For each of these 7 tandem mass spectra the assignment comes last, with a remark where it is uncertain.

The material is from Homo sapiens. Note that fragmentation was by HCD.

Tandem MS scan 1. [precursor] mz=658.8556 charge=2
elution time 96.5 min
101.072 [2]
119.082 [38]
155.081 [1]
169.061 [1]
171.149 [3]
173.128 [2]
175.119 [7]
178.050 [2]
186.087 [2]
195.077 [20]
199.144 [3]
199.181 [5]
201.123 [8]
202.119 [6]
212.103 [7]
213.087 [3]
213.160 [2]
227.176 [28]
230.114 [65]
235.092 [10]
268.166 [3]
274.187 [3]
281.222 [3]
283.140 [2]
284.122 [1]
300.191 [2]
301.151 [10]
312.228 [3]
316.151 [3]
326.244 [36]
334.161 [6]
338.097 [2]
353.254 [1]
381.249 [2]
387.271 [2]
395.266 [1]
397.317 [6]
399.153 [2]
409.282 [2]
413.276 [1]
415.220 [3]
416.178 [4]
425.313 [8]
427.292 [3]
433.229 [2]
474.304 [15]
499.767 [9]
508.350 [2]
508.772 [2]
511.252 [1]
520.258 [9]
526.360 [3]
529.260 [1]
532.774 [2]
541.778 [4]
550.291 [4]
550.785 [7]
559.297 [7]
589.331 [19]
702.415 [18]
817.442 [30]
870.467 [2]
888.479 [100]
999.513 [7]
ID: (+43.01)-RTQADLDSLVR
Chance of being right: 90%
Precursor error: +9.3 ppm
Matched intensity: 61%
Fragment annotation:
101.072 [2] Q immonium
119.082 [38] ?
155.081 [1] ?
169.061 [1] ?
171.149 [3] ?
173.128 [2] internal SL-CO
175.119 [7] y1
178.050 [2] ?
186.087 [2] ?
195.077 [20] ?
199.144 [3] ?
199.181 [5] ?
201.123 [8] internal SL
202.119 [6] internal TQ-CO
212.103 [7] internal TQ-H2O
213.087 [3] ?
213.160 [2] internal LV
227.176 [28] ?
230.114 [65] internal TQ
235.092 [10] ?
268.166 [3] ?
274.187 [3] y2
281.222 [3] ?
283.140 [2] internal TQA-H2O
284.122 [1] ?
300.191 [2] internal SLV
301.151 [10] internal TQA
312.228 [3] ?
316.151 [3] internal LDS
326.244 [36] ?
334.161 [6] ?
338.097 [2] ?
353.254 [1] ?
381.249 [2] ?
387.271 [2] y3
395.266 [1] ?
397.317 [6] ?
399.153 [2] ?
409.282 [2] ?
413.276 [1] ?
415.220 [3] internal DSLV
416.178 [4] internal TQAD
425.313 [8] ?
427.292 [3] ?
433.229 [2] ?
474.304 [15] y4
499.767 [9] y9-H2O^2+
508.350 [2] ?
508.772 [2] y9^2+
511.252 [1] ?
520.258 [9] ?
526.360 [3] ?
529.260 [1] ?
532.774 [2] ?
541.778 [4] ?
550.291 [4] y10-H2O^2+
550.785 [7] y10-NH3^2+
559.297 [7] y10^2+
589.331 [19] y5
702.415 [18] y6
817.442 [30] y7
870.467 [2] y8-H2O
888.479 [100] y8
999.513 [7] y9-NH3

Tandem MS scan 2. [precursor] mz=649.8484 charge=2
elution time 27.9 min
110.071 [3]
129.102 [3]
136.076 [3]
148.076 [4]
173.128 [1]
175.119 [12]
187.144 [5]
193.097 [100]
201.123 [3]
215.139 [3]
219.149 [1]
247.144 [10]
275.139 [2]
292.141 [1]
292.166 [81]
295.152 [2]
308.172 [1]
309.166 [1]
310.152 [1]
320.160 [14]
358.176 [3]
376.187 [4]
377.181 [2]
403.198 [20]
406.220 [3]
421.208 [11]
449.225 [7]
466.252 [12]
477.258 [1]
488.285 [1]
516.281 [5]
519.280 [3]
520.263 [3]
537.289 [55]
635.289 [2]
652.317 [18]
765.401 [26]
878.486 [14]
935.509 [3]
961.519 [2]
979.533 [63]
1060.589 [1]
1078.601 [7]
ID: (+43.01)-YITIIDAPGHR
Chance of being right: 99%
Precursor error: +3.4 ppm
Matched intensity: 70%
Fragment annotation:
110.071 [3] H immonium
129.102 [3] ?
136.076 [3] Y immonium
148.076 [4] ?
173.128 [1] ?
175.119 [12] y1
187.144 [5] internal IT-CO
193.097 [100] ?
201.123 [3] ?
215.139 [3] internal IT
219.149 [1] ?
247.144 [10] ?
275.139 [2] ?
292.141 [1] internal PGH
292.166 [81] a2
295.152 [2] y2-NH3
308.172 [1] ?
309.166 [1] ?
310.152 [1] ?
320.160 [14] b2
358.176 [3] ?
376.187 [4] ?
377.181 [2] ?
403.198 [20] b3-H2O
406.220 [3] ?
421.208 [11] b3
449.225 [7] y4-NH3
466.252 [12] y4
477.258 [1] ?
488.285 [1] ?
516.281 [5] b4-H2O
519.280 [3] ?
520.263 [3] y5-NH3
537.289 [55] y5
635.289 [2] y6-NH3
652.317 [18] y6
765.401 [26] y7
878.486 [14] y8
935.509 [3] ?
961.519 [2] y9-H2O
979.533 [63] y9
1060.589 [1] ?
1078.601 [7] ?

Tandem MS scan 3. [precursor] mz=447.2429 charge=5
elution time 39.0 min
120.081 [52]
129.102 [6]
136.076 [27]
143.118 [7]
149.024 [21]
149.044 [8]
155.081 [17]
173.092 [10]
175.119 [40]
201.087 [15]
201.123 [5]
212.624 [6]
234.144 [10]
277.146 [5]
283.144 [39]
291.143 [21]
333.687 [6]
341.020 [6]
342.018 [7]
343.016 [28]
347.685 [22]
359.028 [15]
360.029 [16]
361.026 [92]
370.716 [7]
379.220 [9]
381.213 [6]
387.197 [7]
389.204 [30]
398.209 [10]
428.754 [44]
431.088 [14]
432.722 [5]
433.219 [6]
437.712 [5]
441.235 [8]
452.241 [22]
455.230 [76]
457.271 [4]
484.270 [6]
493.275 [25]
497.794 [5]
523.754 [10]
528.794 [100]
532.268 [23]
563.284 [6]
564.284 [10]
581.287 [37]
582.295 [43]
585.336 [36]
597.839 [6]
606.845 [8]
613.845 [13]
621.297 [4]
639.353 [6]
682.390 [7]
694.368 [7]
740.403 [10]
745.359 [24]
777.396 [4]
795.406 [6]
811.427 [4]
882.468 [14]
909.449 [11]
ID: RGTHELTNPGIAEVTIRPDR
Chance of being right: 99%
Precursor error: +0.5 ppm
Matched intensity: 52%
Fragment annotation:
120.081 [52] ?
129.102 [6] ?
136.076 [27] ?
143.118 [7] ?
149.024 [21] ?
149.044 [8] ?
155.081 [17] internal PG
173.092 [10] internal AE-CO
175.119 [40] y1
201.087 [15] internal AE
201.123 [5] internal VT
212.624 [6] ?
234.144 [10] ?
277.146 [5] ?
283.144 [39] ?
291.143 [21] b5^2+
333.687 [6] ?
341.020 [6] ?
342.018 [7] ?
343.016 [28] ?
347.685 [22] b6^2+
359.028 [15] ?
360.029 [16] ?
361.026 [92] ?
370.716 [7] ?
379.220 [9] y6^2+
381.213 [6] ?
387.197 [7] y3
389.204 [30] b7-H2O^2+
398.209 [10] b7^2+
428.754 [44] y7^2+
431.088 [14] ?
432.722 [5] ?
433.219 [6] ?
437.712 [5] ?
441.235 [8] ?
452.241 [22] b4
455.230 [76] b8^2+
457.271 [4] ?
484.270 [6] y8-H2O^2+
493.275 [25] y8^2+
497.794 [5] ?
523.754 [10] b10-NH3^2+
528.794 [100] y9^2+
532.268 [23] b10^2+
563.284 [6] ?
564.284 [10] ?
581.287 [37] ?
582.295 [43] ?
585.336 [36] y10^2+
597.839 [6] ?
606.845 [8] ?
613.845 [13] y11^2+
621.297 [4] ?
639.353 [6] y5-NH3
682.390 [7] ?
694.368 [7] b6
740.403 [10] y6-NH3
745.359 [24] ?
777.396 [4] b7-H2O
795.406 [6] b7
811.427 [4] ?
882.468 [14] y16-NH3^2+
909.449 [11] b8

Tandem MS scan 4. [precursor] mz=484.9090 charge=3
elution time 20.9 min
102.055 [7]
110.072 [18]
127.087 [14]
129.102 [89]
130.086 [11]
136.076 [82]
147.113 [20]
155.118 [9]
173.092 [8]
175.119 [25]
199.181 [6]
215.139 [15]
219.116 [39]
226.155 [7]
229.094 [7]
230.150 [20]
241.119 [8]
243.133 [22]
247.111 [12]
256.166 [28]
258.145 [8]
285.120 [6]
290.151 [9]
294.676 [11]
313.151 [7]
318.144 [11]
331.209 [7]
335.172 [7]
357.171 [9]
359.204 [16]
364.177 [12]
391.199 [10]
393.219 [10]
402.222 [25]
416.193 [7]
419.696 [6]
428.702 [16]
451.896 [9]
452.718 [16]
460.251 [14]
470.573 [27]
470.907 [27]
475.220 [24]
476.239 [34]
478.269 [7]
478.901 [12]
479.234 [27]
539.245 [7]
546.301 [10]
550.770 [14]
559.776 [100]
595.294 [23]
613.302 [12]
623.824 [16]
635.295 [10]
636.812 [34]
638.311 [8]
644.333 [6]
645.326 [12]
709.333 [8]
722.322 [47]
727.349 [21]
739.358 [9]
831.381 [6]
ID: (+43.01)-YKAEDEKQRDK
Chance of being right: 98%
Precursor error: +3.2 ppm
Matched intensity: 38%
Fragment annotation:
102.055 [7] E immonium
110.072 [18] ?
127.087 [14] ?
129.102 [89] y1-H2O
130.086 [11] y1-NH3
136.076 [82] Y immonium
147.113 [20] y1
155.118 [9] ?
173.092 [8] ?
175.119 [25] ?
199.181 [6] ?
215.139 [15] ?
219.116 [39] ?
226.155 [7] ?
229.094 [7] ?
230.150 [20] ?
241.119 [8] ?
243.133 [22] ?
247.111 [12] ?
256.166 [28] ?
258.145 [8] ?
285.120 [6] ?
290.151 [9] ?
294.676 [11] ?
313.151 [7] ?
318.144 [11] b2-NH3
331.209 [7] ?
335.172 [7] b2
357.171 [9] ?
359.204 [16] ?
364.177 [12] ?
391.199 [10] ?
393.219 [10] y6-H2O^2+
402.222 [25] y6^2+
416.193 [7] ?
419.696 [6] ?
428.702 [16] ?
451.896 [9] ?
452.718 [16] ?
460.251 [14] ?
470.573 [27] ?
470.907 [27] ?
475.220 [24] ?
476.239 [34] ?
478.269 [7] ?
478.901 [12] precursor-H2O^3+
479.234 [27] precursor-NH3^3+
539.245 [7] ?
546.301 [10] y4
550.770 [14] y9-H2O^2+
559.776 [100] y9^2+
595.294 [23] ?
613.302 [12] ?
623.824 [16] y10^2+
635.295 [10] ?
636.812 [34] ?
638.311 [8] ?
644.333 [6] ?
645.326 [12] ?
709.333 [8] ?
722.322 [47] ?
727.349 [21] ?
739.358 [9] ?
831.381 [6] ?

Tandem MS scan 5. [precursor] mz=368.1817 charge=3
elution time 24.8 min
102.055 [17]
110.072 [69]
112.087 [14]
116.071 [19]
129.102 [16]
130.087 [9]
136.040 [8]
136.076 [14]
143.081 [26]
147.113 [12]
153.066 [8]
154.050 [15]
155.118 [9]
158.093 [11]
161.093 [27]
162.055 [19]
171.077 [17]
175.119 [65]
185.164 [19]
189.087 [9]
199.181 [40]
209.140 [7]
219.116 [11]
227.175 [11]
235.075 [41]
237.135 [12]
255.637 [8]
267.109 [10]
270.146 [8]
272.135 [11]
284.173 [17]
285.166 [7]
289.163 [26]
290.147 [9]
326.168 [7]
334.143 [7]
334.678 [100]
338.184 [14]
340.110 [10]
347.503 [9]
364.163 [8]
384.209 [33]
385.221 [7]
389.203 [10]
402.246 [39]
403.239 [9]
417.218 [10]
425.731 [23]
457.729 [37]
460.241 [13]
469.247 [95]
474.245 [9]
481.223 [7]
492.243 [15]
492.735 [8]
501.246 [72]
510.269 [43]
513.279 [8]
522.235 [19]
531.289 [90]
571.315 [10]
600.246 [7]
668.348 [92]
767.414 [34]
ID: TSM(+15.99)VHELNR
Chance of being right: 99%
Precursor error: -0.4 ppm
Matched intensity: 68%
Fragment annotation:
102.055 [17] E immonium
110.072 [69] H immonium
112.087 [14] R-NH3 immonium
116.071 [19] ?
129.102 [16] ?
130.087 [9] ?
136.040 [8] ?
136.076 [14] ?
143.081 [26] ?
147.113 [12] ?
153.066 [8] ?
154.050 [15] ?
155.118 [9] ?
158.093 [11] y1-NH3
161.093 [27] a2
162.055 [19] ?
171.077 [17] b2-H2O
175.119 [65] y1
185.164 [19] ?
189.087 [9] b2
199.181 [40] ?
209.140 [7] internal VH-CO
219.116 [11] ?
227.175 [11] ?
235.075 [41] internal SM(+15.99)
237.135 [12] internal VH
255.637 [8] ?
267.109 [10] internal HE
270.146 [8] ?
272.135 [11] y2-NH3
284.173 [17] ?
285.166 [7] ?
289.163 [26] y2
290.147 [9] ?
326.168 [7] y5-NH3^2+
334.143 [7] internal SM(+15.99)V
334.678 [100] y5^2+
338.184 [14] ?
340.110 [10] ?
347.503 [9] ?
364.163 [8] ?
384.209 [33] y6^2+
385.221 [7] y3-NH3
389.203 [10] ?
402.246 [39] y3
403.239 [9] ?
417.218 [10] ?
425.731 [23] y7-CH4SO^2+
457.729 [37] y7^2+
460.241 [13] ?
469.247 [95] y8-CH4SO^2+
474.245 [9] ?
481.223 [7] ?
492.243 [15] y8-H2O^2+
492.735 [8] y8-NH3^2+
501.246 [72] y8^2+
510.269 [43] ?
513.279 [8] y4-H2O
522.235 [19] ?
531.289 [90] y4
571.315 [10] ?
600.246 [7] ?
668.348 [92] y5
767.414 [34] y6

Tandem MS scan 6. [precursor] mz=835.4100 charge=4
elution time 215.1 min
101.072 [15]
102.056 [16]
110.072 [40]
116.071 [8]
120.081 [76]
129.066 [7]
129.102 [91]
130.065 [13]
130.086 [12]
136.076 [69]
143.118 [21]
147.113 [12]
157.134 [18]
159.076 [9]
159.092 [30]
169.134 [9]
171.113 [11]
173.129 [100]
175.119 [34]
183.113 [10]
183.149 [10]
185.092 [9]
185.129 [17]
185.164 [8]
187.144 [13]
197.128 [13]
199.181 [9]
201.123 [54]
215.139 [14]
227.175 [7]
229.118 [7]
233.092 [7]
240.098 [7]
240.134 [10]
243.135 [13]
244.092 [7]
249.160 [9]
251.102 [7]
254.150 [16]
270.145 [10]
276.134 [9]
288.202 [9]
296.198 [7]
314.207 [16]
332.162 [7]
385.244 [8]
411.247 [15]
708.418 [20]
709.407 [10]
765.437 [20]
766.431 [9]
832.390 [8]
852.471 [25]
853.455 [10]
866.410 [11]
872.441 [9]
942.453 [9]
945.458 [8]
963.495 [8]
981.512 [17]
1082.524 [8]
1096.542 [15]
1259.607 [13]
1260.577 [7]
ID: SILASLSTFQQ(+0.98)MWISKQEYDESGPSIVHR
Chance of being right: 30%
Alternative assignments: SILASLSTFQ(+0.98)QMWISKQEYDESGPSIVHR 30%; SILASLSTFQQMWISKQEYDESGPSIVHR selected as M+1 20%; something unlisted 20%
Fragment annotation (top candidate):
101.072 [15] Q immonium
102.056 [16] E immonium
110.072 [40] H immonium
116.071 [8] ?
120.081 [76] F immonium
129.066 [7] ?
129.102 [91] ?
130.065 [13] ?
130.086 [12] ?
136.076 [69] Y immonium
143.118 [21] ?
147.113 [12] ?
157.134 [18] internal LA-CO
159.076 [9] internal AS
159.092 [30] W immonium
169.134 [9] ?
171.113 [11] ?
173.129 [100] a2
175.119 [34] y1
183.113 [10] b2-H2O
183.149 [10] ?
185.092 [9] internal PS
185.129 [17] internal LA
185.164 [8] ?
187.144 [13] ?
197.128 [13] ?
199.181 [9] internal IL-CO
201.123 [54] b2
215.139 [14] ?
227.175 [7] internal IL
229.118 [7] ?
233.092 [7] ?
240.098 [7] ?
240.134 [10] ?
243.135 [13] ?
244.092 [7] ?
249.160 [9] ?
251.102 [7] ?
254.150 [16] ?
270.145 [10] ?
276.134 [9] internal FQ
288.202 [9] ?
296.198 [7] b3-H2O
314.207 [16] b3
332.162 [7] ?
385.244 [8] b4
411.247 [15] y3
708.418 [20] y6
709.407 [10] ?
765.437 [20] y7
766.431 [9] ?
832.390 [8] ?
852.471 [25] y8
853.455 [10] ?
866.410 [11] y15^2+
872.441 [9] ?
942.453 [9] ?
945.458 [8] ?
963.495 [8] y9-H2O
981.512 [17] y9
1082.524 [8] ?
1096.542 [15] y10
1259.607 [13] y11
1260.577 [7] ?

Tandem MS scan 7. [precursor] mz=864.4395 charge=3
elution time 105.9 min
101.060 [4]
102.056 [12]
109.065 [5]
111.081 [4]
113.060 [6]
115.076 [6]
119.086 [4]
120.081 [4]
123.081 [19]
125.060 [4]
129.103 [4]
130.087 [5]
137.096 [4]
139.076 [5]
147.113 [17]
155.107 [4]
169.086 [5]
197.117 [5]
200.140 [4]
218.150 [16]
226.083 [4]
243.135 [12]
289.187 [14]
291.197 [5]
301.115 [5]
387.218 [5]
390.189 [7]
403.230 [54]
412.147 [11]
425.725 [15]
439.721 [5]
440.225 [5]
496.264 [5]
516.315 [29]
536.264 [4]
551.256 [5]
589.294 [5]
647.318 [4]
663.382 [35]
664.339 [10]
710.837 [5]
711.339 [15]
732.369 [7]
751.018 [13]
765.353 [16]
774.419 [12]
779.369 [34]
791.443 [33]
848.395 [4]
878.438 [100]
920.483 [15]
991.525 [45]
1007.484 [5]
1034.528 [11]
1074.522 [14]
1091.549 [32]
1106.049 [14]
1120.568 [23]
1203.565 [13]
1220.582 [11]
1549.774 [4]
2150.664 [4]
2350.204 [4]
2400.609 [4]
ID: (-17.03)-QVRLGEHNIEVLEGNEQFINAAK
Chance of being right: 90%
Precursor error: -6.7 ppm
Matched intensity: 42%
Fragment annotation:
101.060 [4] ?
102.056 [12] E immonium
109.065 [5] ?
111.081 [4] ?
113.060 [6] ?
115.076 [6] ?
119.086 [4] ?
120.081 [4] F immonium
123.081 [19] ?
125.060 [4] ?
129.103 [4] y1-H2O
130.087 [5] y1-NH3
137.096 [4] ?
139.076 [5] ?
147.113 [17] y1
155.107 [4] ?
169.086 [5] ?
197.117 [5] ?
200.140 [4] y2-H2O
218.150 [16] y2
226.083 [4] ?
243.135 [12] ?
289.187 [14] y3
291.197 [5] ?
301.115 [5] internal EGN
387.218 [5] ?
390.189 [7] ?
403.230 [54] y4
412.147 [11] ?
425.725 [15] ?
439.721 [5] ?
440.225 [5] ?
496.264 [5] ?
516.315 [29] y5
536.264 [4] ?
551.256 [5] ?
589.294 [5] ?
647.318 [4] ?
663.382 [35] y6
664.339 [10] ?
710.837 [5] ?
711.339 [15] ?
732.369 [7] ?
751.018 [13] ?
765.353 [16] ?
774.419 [12] y7-NH3
779.369 [34] ?
791.443 [33] y7
848.395 [4] ?
878.438 [100] ?
920.483 [15] y8
991.525 [45] ?
1007.484 [5] ?
1034.528 [11] y9
1074.522 [14] y10-NH3
1091.549 [32] y10
1106.049 [14] ?
1120.568 [23] ?
1203.565 [13] y11-NH3
1220.582 [11] y11
1549.774 [4] ?
2150.664 [4] ?
2350.204 [4] ?
2400.609 [4] ?